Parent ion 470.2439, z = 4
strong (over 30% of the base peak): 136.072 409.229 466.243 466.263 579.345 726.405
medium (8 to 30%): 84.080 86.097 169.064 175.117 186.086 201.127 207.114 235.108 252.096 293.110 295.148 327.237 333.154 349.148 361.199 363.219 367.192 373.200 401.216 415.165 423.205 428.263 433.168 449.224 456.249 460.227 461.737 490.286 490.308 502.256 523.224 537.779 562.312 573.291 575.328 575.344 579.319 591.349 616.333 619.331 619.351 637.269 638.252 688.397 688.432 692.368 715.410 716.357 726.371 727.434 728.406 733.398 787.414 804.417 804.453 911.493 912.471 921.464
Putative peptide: KVVYENAYGQFIGPHR
Match confidence: 99%
Molecular formula: C87H128N24O23 | Theoretical neutral mass: 1876.9584 Da | Matched intensity: 53% | Bond coverage: 11 of 15 | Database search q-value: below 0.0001 | Protein: Thioredoxin reductase 1, cytoplasmic (TXNRD1, Q16881) | Location: 274-289 | Organism: Homo sapiens | Neutral mass: 1876.946 Da
What each peak is:
ion	m/z
imm(K-NH3)	84.08
imm(L/I)	86.10
y1	175.12
NA internal	186.09
AY-CO internal	207.11
AY internal	235.11
y2-NH3	295.15
b3	327.24
GQF internal	333.15
NAY internal	349.15
b6²⁺	367.19
y3	409.23
y4-NH3	449.22
y8²⁺	456.25
y4	466.24
b4	490.31
y9²⁺	537.78
y5-NH3	562.31
y10²⁺	573.29
y5	579.35
a5	591.35
b5	619.35
b6-NH3	716.36
b13-H2O²⁺	726.37
y6	726.41
b6	733.40
b7	804.42
y8	911.49

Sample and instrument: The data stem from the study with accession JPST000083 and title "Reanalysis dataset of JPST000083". The sample comes from Homo sapiens. The enzyme used for digestion was trypsin. MS instrument: TripleTOF 5600.